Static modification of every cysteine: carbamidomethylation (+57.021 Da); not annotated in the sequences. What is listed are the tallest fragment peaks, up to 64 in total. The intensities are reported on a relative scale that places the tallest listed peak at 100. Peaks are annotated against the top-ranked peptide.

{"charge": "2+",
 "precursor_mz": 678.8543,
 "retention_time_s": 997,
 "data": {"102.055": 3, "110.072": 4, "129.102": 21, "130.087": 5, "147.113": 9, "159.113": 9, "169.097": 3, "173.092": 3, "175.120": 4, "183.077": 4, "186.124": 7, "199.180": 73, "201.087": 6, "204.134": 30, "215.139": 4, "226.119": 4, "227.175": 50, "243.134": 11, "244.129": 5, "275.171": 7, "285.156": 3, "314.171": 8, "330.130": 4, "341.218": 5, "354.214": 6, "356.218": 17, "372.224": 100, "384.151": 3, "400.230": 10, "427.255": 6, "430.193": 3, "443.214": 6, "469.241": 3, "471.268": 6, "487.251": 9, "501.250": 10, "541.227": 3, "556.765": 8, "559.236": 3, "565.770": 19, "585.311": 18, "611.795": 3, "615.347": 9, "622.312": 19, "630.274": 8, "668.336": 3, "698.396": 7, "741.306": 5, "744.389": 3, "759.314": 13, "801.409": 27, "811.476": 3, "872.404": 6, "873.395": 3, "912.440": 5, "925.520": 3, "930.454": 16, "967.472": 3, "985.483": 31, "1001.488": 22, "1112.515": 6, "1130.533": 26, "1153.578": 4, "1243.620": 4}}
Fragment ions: y1 +K 147.11; y2 +G 204.13; y3 +A 275.17; y4 +P 372.22; y5 +D 487.25; y6 +K 615.35; y7 +E 744.39; y8 +G 801.41; y9 +E 930.45; y10 +A 1001.49; y10++ 501.25; y11 +E 1130.53; y11++ 565.77; y12 +L 1243.62; y12++ 622.31; b2 +IL 227.18; b3 +E 356.22; b4 +A 427.26; b9 985.48; b11 +PA 1153.58; y1-H2O 129.10; y1-NH3 130.09; y2-H2O 186.12; y4-H2O 354.21; y5-H2O 469.24; y9-H2O 912.44; y11-H2O 1112.52; y11-H2O++ 556.77; b9-H2O 967.47; a2 199.18; internal PA 169.10; internal EA-CO 173.09; internal EA-H2O 183.08; internal EA 201.09; internal LE-CO 215.14; internal PAG 226.12; internal LE 243.13; internal KD 244.13; internal LEA 314.17; internal EAE 330.13; internal GEKD 430.19; internal LEAE 443.21; immonium E 102.06
Likeliest peptide: ILEAEGEKDPAGK (confidence 99%)
PTMs: none
Calculated mass: 1355.6933 Da
Intensity explained: 84%
Backbone bonds with an ion: 12 of 12
Species: Myxococcus xanthus
Measured neutral mass: 1355.694 Da
Residues whose order the peaks leave open: none

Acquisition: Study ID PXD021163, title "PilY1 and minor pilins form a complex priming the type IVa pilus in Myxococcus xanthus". The sample was taken from Myxococcus xanthus DK 1622. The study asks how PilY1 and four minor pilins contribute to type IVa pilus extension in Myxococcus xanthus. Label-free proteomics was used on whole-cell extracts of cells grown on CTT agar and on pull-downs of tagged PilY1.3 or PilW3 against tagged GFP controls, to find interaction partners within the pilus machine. Conditions of this sample: strain: DK1622 derivative. Proteolysis was carried out with trypsin. Analysis was carried out on Q Exactive.